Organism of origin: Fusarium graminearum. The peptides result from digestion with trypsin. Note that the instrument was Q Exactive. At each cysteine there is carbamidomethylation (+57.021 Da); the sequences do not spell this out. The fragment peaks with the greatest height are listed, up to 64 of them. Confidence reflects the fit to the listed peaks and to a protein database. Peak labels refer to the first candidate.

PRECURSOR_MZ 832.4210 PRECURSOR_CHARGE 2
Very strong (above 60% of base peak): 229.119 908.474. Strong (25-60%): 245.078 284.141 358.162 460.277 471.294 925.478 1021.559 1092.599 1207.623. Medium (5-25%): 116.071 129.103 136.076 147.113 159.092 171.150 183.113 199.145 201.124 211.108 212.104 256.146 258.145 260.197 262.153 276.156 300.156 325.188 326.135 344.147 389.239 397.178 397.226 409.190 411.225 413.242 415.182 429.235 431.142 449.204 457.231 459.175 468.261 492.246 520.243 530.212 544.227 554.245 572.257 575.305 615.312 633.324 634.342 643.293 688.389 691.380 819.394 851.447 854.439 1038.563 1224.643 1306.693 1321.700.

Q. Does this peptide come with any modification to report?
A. No, none.

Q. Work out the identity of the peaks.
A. 147.113 is y1 +K, 276.156 is y2 +E, 389.239 is y3 +I, 460.277 is y4 +A, 575.305 is y5 +D, 688.389 is y6 +L, 851.447 is y7 +Y, 908.474 is y8 +G, 1021.559 is y9 +L, 1092.599 is y10 +A, 1207.623 is y11 +D, 1306.693 is y12 +V, 229.119 is b2 +LD, 358.162 is b3 +E, 457.231 is b4 +V, 572.257 is b5 +D, 643.293 is b6 +A, 129.103 is y1-H2O, 258.145 is y2-H2O, 211.108 is b2-H2O, 554.245 is b5-H2O, 201.124 is a2, 429.235 is a4, 245.078 is DE internal, 300.156 is DAL internal, 326.135 is DEV-H2O internal, 344.147 is DEV internal, 413.242 is LDAI internal, 415.182 is EVDA internal, 449.204 is GYLD internal, 459.175 is DEVD internal, 136.076 is imm(Y)

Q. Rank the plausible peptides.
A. {"LDEVDALGYLDAIEK": "secure"}

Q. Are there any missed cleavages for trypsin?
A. No.

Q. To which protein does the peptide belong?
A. Phosducin domain-containing protein (FUG_LOCUS133136, A0A2H3GR08, Gibberella zeae), residues 178 to 192.

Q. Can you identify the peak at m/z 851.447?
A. m/z 851.447 is due to y7, that is, the last 7 residues (YLDAIEK), charge 1+.